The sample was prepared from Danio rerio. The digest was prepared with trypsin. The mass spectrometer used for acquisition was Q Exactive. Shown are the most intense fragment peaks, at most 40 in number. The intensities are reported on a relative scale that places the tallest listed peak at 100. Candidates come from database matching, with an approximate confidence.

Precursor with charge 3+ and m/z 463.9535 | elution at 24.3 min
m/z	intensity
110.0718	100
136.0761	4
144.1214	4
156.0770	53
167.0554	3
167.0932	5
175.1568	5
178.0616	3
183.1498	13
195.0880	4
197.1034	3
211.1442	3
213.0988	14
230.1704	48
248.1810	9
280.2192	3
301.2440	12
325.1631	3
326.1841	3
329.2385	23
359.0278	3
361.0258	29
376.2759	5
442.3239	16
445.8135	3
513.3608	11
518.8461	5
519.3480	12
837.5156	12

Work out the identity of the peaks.
imm(H) at 110.0718, y1+ at 156.0770, cleaved tag at 230.1704, b1+ at 329.2385, b2+ at 442.3239, y2+ at 213.0988, internal-PI-CO at 183.1498, b7-NH3+ at 837.5156, a1+ at 301.2440, b3+ at 513.3608, y2-H2O+ at 195.0880, y3+ at 326.1841, internal-PI at 211.1442

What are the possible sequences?
[TMT6plex]-VLAAGGRPIIGH
Confidence in the match: near certain